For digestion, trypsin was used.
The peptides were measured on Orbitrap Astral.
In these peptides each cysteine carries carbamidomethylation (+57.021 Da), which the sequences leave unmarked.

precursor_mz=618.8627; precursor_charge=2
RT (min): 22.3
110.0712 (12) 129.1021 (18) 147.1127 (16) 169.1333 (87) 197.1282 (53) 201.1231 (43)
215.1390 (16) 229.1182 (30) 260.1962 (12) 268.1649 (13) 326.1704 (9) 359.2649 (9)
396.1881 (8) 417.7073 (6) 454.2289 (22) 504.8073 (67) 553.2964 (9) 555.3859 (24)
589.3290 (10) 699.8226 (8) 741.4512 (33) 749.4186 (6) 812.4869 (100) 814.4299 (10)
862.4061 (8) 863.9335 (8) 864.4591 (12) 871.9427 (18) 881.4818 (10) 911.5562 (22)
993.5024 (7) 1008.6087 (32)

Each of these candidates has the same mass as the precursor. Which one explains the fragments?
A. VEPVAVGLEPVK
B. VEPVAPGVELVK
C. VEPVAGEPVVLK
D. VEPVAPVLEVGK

Answer: C
Matched b and y ion counts: 8 for A, 10 for B, 12 for C and 8 for D.

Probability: 0.99
Marked peaks:
- 812.4869: y8
- 169.1333: internal PV-CO
- 504.8073: y10(2+)
- 197.1282: internal PV
- 201.1231: a2
- 741.4512: y7
- 1008.6087: y10
- 229.1182: b2
- 555.3859: y5
- 911.5562: y9
- 454.2289: internal PVAGE
- 129.1021: y1-H2O
- 147.1127: y1
- 268.1649: internal PVA
- 260.1962: y2
- 359.2649: y3
- 326.1704: b3
- 553.2964: b6